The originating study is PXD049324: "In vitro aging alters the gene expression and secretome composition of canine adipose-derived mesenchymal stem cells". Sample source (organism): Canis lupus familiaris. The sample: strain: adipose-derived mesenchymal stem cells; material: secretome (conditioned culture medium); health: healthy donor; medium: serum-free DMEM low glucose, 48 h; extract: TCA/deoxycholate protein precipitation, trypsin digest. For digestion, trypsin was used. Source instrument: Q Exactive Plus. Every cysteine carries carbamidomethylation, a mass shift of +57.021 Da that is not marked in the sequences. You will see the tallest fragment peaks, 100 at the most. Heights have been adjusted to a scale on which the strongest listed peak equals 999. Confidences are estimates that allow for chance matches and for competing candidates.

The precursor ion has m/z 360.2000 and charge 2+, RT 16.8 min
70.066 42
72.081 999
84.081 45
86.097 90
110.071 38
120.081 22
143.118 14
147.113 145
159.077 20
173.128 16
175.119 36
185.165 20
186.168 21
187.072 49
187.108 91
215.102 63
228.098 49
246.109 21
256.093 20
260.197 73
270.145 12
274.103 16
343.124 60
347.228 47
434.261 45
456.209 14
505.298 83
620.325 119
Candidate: VDASSLK (prob. 99%)
Modified residues: none; Calculated monoisotopic mass: 718.3861 Da; Mass error: -0.9 ppm; Backbone bonds with an ion: 6 of 6; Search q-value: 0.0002; Species: Canis lupus; Neutral mass: 718.385 Da
Fragment assignments: 72.081 V immonium | 84.081 K-NH3 immonium | 86.097 L/I immonium | 147.113 y1 | 159.077 int AS | 187.072 int DA | 187.108 a2 | 215.102 b2 | 228.098 int ASS-H2O | 246.109 int ASS | 256.093 int DAS-H2O | 260.197 y2 | 274.103 int DAS | 347.228 y3 | 434.261 y4 | 505.298 y5 | 620.325 y6